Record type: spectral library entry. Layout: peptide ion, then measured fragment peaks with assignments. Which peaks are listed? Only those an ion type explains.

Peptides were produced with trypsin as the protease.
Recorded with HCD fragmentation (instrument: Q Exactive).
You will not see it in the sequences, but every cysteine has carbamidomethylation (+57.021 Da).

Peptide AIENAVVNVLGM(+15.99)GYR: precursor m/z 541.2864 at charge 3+
136.076 100 immonium Y
157.133 54 a2+
158.092 11 y1-NH3+
175.119 21 y1+
185.128 18 b2+
285.155 16 NAV internal
297.119 13 ENA-H2O internal
315.129 19 ENA internal
395.203 15 y3+
426.270 10 VNVL internal
478.240 10 y4-CH4SO+
499.251 28 b5+
535.261 95 y5-CH4SO+
598.318 21 b6+
599.258 83 y5+
648.344 53 y6-CH4SO+
712.343 49 y6+
811.421 14 precursor++
861.457 14 y8-CH4SO+
925.455 10 y8+
960.522 9 y9-CH4SO+
Probability: 99%

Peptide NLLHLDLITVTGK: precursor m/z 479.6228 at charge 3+
110.071 42 immonium H
129.102 35 y1-H2O+
130.086 13 y1-NH3+
147.113 28 y1+
173.128 30 TV-CO internal
183.113 16 TV-H2O internal
186.124 11 y2-H2O+
187.108 4 y2-NH3+
187.144 4 IT-CO internal
197.128 3 IT-H2O internal
200.139 65 a2+
201.123 24 TV internal
204.134 54 y2+
215.139 5 IT internal
223.155 12 LH-CO internal
228.134 11 b2+
229.118 3 LD internal
251.150 40 LH internal
253.153 4 y5++
287.171 7 y3-H2O+
302.171 4 TVT internal
305.182 100 y3+
364.234 10 LLH internal
366.177 13 HLD internal
386.240 3 y4-H2O+
404.250 27 y4+
487.286 5 y5-H2O+
505.298 84 y5+
548.821 15 y10++
591.361 4 b5+
605.365 3 y11++
605.864 3 y11++ isotope
618.381 11 y6+
689.360 9 b6-NH3+
706.387 28 b6+
731.467 4 y7+
791.476 5 a7+
802.445 6 b7-NH3+
819.471 20 b7+
846.492 8 y8+
959.576 13 y9+
Probability: 99%

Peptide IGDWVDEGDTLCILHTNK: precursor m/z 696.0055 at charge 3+
147.113 14 y1+
159.092 100 immonium W
171.113 21 b2+
187.108 6 VD-CO internal
187.144 9 TL-CO internal
197.128 7 TL-H2O internal
199.071 7 DT-H2O internal
215.103 12 VD internal
215.139 14 TL internal
217.082 19 DT internal
239.114 8 HT internal
245.077 21 DE internal
258.160 23 WV-CO internal
261.156 20 y2+
274.119 34 DW-CO internal
286.140 46 b3+
286.155 8 WV internal
302.098 9 DEG internal
302.113 33 DW internal
359.135 40 GDW internal
362.203 35 y3+
401.184 7 DWV internal
417.125 11 DEGD internal
444.225 24 a4+
458.204 12 GDWV internal
472.219 12 b4+
481.252 16 y4-H2O+
499.262 56 y4+
543.293 7 a5+
571.287 7 b5+
612.347 34 y5+
636.324 11 y11++
700.846 8 y12++
725.430 20 y6+
749.354 6 y13-H2O++
758.359 19 y13++
807.893 14 y14++
867.453 6 y7-H2O+
868.438 8 y7-NH3+
885.461 46 y7+
986.957 8 y17++
998.545 18 y8+
1099.595 18 y9+
1214.622 7 y10+
1271.643 25 y11+
1400.684 12 y12+
1515.712 26 y13+
Probability: 99%

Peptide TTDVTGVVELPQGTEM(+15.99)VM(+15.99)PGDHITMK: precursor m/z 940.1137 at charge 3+
201.123 16 VT internal
203.102 25 b2+
215.102 8 DV internal
217.081 8 TD internal
226.118 23 PQ internal
229.118 27 VE internal
256.165 11 GVV internal
258.144 24 VTG internal
278.152 8 y2+
283.140 9 PQG internal
298.139 8 TDV-H2O internal
300.118 64 b3-H2O+
316.150 19 TDV internal
318.129 100 b3+
342.202 11 VEL internal
357.212 19 VTGV internal
373.171 12 DVTG internal
379.200 33 y3+
384.187 8 PQGT internal
385.208 15 GVVE internal
389.202 24 a4+
399.187 11 b4-H2O+
417.197 20 b4+
492.284 10 y4+
500.234 11 b5-H2O+
513.229 10 PQGTE internal
518.245 11 b5+
520.251 8 PGDHI internal
557.256 15 b6-H2O+
575.265 15 b6+
629.343 34 y5+
656.323 14 b7-H2O+
674.334 15 b7+
870.407 27 y16-CH4SO++
870.908 39 y16-CH4SO++ isotope
880.435 8 y8-H2O+
898.443 66 y8+
902.404 38 y16++
902.907 56 y16++ isotope
981.481 9 y9-CH4SO+
1045.479 14 y9+
1739.807 17 y16-CH4SO+
1740.808 28 y16-CH4SO+ isotope
1803.809 16 y16+
1804.808 25 y16+ isotope
Probability: 99%